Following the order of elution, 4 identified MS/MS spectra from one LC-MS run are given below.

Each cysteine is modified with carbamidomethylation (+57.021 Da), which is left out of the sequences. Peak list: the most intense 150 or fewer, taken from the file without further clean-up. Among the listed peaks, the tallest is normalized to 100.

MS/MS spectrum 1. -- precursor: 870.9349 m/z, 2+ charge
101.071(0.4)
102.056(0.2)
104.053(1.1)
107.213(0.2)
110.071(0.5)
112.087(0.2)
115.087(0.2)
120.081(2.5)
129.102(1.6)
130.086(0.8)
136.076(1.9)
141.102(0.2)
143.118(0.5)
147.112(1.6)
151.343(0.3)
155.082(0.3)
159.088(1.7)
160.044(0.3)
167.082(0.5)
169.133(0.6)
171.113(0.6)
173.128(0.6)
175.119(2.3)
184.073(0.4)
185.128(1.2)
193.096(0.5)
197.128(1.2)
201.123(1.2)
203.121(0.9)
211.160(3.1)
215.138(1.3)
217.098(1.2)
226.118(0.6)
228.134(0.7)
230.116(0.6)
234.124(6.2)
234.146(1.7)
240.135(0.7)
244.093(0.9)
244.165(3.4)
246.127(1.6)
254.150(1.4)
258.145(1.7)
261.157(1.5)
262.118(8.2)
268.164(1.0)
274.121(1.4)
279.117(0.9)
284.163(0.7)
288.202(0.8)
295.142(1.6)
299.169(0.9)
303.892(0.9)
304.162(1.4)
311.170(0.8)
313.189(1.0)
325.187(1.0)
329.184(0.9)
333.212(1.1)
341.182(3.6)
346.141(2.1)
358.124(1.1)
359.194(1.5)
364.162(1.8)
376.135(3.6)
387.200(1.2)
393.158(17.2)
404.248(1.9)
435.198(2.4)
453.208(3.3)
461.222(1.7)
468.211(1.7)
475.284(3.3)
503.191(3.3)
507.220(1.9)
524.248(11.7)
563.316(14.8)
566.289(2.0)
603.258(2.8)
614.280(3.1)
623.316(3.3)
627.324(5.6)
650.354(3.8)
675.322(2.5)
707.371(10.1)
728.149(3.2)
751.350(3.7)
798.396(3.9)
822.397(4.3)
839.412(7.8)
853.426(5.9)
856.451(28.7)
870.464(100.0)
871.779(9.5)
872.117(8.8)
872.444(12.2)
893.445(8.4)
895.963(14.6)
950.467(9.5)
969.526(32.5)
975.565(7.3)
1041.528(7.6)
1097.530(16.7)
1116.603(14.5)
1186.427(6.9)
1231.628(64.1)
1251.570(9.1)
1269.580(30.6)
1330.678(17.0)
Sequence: SGLTLGDFGWGSPTFAK, near certain, 99%
Formula: C81H117N19O24
Protein match: Nucleotide-diphospho-sugar transferase domain-containing protein (PPAR00522_LOCUS12367, A0A7S0V3L4)
Residues: 203-219
Ion assignments: immonium F 120.081, y1-H2O 129.102, y1-NH3 130.086, y1 147.112, y2-NH3 201.123, b3-H2O 240.135, b3 258.145, b4-H2O 341.182, b4 359.194, y5 563.316, y6 650.354, y7 707.371, y8 893.445, y9 950.467, y10 1097.530, y12-H2O 1251.570, y12 1269.580

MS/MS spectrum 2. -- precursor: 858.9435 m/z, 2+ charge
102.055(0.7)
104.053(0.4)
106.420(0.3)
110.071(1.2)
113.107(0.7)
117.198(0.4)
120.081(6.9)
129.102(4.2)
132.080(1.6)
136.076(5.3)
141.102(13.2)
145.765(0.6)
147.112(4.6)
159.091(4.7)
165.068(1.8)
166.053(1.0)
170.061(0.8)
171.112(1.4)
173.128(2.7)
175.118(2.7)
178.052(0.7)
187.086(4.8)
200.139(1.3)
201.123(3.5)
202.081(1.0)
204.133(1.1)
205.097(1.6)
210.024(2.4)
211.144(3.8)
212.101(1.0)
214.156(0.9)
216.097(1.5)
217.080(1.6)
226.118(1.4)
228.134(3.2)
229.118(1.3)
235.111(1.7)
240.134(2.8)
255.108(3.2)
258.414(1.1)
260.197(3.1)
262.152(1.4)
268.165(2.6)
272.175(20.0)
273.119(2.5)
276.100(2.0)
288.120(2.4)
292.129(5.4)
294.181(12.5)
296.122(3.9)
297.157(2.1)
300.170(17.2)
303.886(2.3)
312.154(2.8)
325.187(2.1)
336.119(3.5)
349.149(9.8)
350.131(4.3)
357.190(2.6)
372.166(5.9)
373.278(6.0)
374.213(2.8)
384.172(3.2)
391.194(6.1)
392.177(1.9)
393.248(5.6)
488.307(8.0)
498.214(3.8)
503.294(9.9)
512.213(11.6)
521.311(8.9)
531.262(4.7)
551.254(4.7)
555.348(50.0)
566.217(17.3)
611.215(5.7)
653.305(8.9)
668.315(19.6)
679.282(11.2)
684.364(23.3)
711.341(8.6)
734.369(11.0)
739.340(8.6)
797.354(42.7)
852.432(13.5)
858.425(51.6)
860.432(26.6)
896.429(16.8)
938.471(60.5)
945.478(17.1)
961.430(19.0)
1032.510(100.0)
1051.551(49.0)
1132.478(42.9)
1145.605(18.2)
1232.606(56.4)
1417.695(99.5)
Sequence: LWGQSISNFYQVFK, near certain, 99%
Formula: C83H117N19O21
Protein match: Heme oxygenase (PPAR00522_LOCUS3489, A0A7S0Y954)
Residues: 53-66
Ion assignments: immonium F 120.081, y1-H2O 129.102, immonium Y 136.076, y1 147.112, immonium W 159.091, internal-SI-CO 173.128, internal-QV-CO 200.139, internal-SI 201.123, internal-SN 202.081, internal-QS 216.097, internal-QV 228.134, internal-GQS-H2O 255.108, a2 272.175, internal-GQS 273.119, internal-YQ 292.129, y2 294.181, b2 300.170, internal-SNF 349.149, b3 357.190, internal-WGQ 372.166, internal-YQV 391.194, y3 393.248, y4-H2O 503.294, internal-SNFY 512.213, y4 521.311, y5 684.364, y7 945.478, y8 1032.510, y9 1145.605, y10 1232.606, y12 1417.695

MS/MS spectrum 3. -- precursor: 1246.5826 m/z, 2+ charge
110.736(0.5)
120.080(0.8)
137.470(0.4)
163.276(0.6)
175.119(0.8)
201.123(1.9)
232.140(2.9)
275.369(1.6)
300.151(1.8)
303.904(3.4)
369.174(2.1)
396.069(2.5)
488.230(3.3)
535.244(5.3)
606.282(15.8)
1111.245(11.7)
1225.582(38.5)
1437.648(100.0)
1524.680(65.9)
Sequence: SLEGLFSSFSPDGNTYAIATSDGR, very likely, 90%
Formula: C108H162N28O40
Protein match: Anaphase-promoting complex subunit 4 WD40 domain-containing protein (PPAR00522_LOCUS9821, A0A7S0YD14)
Residues: 6-29
Ion assignments: immonium F 120.080, y1 175.119, b2 201.123, y2 232.140, b4-H2O 369.174, y5 535.244, y6 606.282, y12 1225.582, y14 1437.648, y15 1524.680

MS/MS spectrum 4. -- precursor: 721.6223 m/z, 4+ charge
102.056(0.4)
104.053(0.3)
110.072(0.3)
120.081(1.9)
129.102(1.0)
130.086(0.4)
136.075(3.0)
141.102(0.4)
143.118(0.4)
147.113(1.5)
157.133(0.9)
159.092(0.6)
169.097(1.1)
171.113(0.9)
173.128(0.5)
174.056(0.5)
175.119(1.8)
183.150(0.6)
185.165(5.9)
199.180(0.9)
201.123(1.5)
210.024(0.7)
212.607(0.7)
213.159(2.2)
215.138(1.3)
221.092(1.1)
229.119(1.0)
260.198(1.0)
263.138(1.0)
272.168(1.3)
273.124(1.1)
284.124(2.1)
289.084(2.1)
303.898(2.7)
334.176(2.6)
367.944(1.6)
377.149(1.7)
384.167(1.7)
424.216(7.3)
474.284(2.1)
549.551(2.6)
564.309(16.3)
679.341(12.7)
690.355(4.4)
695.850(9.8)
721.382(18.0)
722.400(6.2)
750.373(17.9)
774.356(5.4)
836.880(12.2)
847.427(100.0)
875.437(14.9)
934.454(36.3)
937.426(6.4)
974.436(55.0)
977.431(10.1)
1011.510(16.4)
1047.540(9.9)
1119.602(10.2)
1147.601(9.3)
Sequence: YGLLNETQDKLDYVLALSPADFLER, very likely, 90%
Formula: C131H203N31O42
Ion assignments: immonium E 102.056, immonium F 120.081, immonium Y 136.075, internal-PA-CO 141.102, internal-GL-CO 143.118, internal-PA 169.097, internal-GL 171.113, internal-LS-CO 173.128, y1 175.119, internal-VL-CO 185.165, internal-LS 201.123, internal-VL 213.159, b2 221.092, internal-LD 229.119, internal-YV 263.138, internal-PAD 284.124, b3 334.176, y7^2+ 424.216, y4 564.309, y5 679.341, b6 690.355, b12^2+ 695.850, y6 750.373, b7-NH3 774.356, y7 847.427, y8 934.454, y9 1047.540

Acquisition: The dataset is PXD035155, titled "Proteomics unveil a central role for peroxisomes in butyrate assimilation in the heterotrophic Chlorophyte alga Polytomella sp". Sample from Polytomella sp. SAG 198.80. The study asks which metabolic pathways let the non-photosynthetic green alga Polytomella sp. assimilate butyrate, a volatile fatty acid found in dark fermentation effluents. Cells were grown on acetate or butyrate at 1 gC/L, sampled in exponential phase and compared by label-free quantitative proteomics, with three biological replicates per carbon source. Sample conditions: strain: SAG 198.80; material: cells; medium: HAP medium with acetate (1 gC/L); time: exponential growth phase. The proteins had been digested by trypsin. Instrument for these spectra: Q Exactive HF.